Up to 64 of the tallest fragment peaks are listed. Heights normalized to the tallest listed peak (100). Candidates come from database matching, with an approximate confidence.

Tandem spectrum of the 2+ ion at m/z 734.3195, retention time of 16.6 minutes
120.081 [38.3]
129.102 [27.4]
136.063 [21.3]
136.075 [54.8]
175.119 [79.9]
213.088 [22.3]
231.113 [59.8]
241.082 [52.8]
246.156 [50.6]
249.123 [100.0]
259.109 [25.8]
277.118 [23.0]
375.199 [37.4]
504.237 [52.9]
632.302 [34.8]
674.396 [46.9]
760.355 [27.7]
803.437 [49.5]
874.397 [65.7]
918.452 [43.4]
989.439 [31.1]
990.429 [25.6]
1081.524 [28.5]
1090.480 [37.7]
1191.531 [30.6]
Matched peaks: y1+ at 175.119, y2+ at 246.156, y3+ at 375.199, y4+ at 504.237, y5+ at 632.302, y6+ at 760.355, y7+ at 874.397, y8+ at 989.439, y9+ at 1090.480, y10+ at 1191.531, b2+ at 277.118, b2-H2O+ at 259.109, a2+ at 249.123, F immonium at 120.081
Best match: EFTTDNQQEEAR
Posterior probability: 99%
Modified residues: none
Formula: C59H90N18O26
Calculated mass: 1466.6274 Da
Mass error: -2.0 ppm
Matched intensity: 60%
Bonds covered: 10 of 11
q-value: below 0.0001
Protein: 4-aminobutyrate aminotransferase, mitochondrial (Abat, P61922)
Neutral mass: 1466.624 Da

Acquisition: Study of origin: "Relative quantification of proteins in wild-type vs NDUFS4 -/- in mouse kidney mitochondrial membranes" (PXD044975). Organism: Mus musculus. The proteins had been digested by trypsin. Instrument: Q Exactive HF, HCD.